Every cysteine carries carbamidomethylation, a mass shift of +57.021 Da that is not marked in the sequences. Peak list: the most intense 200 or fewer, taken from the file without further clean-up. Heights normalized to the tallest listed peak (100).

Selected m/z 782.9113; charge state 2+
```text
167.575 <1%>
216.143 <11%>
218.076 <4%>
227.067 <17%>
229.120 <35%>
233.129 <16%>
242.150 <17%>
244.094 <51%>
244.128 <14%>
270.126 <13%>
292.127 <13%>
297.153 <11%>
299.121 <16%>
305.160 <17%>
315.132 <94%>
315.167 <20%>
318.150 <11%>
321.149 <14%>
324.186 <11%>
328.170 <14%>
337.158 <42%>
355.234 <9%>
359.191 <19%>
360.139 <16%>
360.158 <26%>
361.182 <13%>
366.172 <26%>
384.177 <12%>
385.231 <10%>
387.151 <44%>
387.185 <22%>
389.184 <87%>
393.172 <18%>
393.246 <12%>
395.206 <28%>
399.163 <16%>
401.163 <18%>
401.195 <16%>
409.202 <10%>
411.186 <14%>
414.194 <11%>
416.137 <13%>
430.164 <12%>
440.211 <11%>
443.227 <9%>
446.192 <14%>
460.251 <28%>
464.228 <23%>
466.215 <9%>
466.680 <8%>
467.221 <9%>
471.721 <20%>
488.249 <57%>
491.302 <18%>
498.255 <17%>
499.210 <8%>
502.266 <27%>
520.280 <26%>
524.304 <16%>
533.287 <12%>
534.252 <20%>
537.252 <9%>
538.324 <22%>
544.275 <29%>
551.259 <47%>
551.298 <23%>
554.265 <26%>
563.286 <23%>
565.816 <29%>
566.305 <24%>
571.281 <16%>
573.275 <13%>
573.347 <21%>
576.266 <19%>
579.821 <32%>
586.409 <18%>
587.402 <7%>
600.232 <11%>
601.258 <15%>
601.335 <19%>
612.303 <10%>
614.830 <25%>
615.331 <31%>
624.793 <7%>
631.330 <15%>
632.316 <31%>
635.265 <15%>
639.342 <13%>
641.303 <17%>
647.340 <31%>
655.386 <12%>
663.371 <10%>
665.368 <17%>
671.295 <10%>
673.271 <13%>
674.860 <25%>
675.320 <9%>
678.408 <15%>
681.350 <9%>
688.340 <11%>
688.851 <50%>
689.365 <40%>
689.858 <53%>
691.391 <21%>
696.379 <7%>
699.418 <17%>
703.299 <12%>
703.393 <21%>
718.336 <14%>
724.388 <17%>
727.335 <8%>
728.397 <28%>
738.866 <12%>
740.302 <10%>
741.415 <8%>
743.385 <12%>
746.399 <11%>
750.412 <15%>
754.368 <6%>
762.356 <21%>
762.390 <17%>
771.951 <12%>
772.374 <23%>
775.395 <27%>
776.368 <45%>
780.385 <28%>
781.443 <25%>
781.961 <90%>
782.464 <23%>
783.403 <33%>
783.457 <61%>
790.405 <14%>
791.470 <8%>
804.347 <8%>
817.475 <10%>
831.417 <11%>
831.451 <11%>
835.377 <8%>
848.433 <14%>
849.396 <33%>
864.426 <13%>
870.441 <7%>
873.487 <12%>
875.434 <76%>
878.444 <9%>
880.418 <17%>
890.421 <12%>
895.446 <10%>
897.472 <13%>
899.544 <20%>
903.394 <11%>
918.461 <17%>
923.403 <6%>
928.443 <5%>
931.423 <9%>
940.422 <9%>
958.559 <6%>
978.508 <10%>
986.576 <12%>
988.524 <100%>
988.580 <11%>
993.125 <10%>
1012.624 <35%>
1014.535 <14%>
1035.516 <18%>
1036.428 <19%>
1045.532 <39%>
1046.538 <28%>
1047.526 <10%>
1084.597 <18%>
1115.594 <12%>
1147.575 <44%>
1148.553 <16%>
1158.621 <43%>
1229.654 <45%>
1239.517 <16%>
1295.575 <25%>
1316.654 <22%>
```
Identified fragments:
520.280  y5
551.259  b5
776.368  b8
875.434  b9
988.524  b10
1045.532  b11
1158.621  b12
579.821  b12^2
1229.654  b13
615.331  b13^2
688.851  b14^2
389.184  y4-H2O
242.150  int(GLA)
355.234  int(LGLA)
1046.538  b11 13C
Call: GDIHQGPAVLGLAM[+15.9949]VA (prob. 50%); alternatively GDIHQGPAVIGLAM[+15.9949]VA (prob. 50%)
Precursor neutral mass: 1563.808 Da

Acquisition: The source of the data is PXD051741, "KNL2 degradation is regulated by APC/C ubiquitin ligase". Organism(s): Arabidopsis thaliana. Proteolytic enzyme: trypsin. Source instrument: maXis.